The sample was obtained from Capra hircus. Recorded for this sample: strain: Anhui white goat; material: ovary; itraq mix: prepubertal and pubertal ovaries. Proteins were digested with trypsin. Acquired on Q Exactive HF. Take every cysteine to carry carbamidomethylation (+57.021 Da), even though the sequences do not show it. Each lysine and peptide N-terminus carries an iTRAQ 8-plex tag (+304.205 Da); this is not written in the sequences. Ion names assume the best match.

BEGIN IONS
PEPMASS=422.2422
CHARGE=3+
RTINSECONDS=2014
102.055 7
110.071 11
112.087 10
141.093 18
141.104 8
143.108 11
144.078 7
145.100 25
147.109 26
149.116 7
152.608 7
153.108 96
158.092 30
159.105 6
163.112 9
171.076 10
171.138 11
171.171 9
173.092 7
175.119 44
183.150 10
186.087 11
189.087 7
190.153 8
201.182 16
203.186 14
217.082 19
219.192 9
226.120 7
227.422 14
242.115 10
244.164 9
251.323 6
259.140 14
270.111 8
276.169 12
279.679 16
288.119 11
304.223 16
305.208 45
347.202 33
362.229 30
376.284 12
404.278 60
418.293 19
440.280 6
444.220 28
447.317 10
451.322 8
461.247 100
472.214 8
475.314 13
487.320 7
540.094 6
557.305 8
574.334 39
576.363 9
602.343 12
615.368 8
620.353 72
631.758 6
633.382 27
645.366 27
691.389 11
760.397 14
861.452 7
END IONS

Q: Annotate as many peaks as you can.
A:
y1 175.119
y2 276.169
y3 347.202
y4 461.247
y5 574.334
y6 645.366
y7 760.397
y8 861.452
b1 404.278
b3 620.353
b4 691.389
y1-NH3 158.092
y2-NH3 259.140
y4-NH3 444.220
y5-NH3 557.305
b2-H2O 487.320
b3-H2O 602.343
a1 376.284
int(AT) 173.092
int(NA) 186.087
int(TD-CO) 189.087
int(TD) 217.082
int(TDA) 288.119
R-NH3 immonium 112.087

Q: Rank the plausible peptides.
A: VTDALNATR [99%]

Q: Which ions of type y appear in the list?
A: y1, y2, y3, y4, y5, y6, y7 and y8.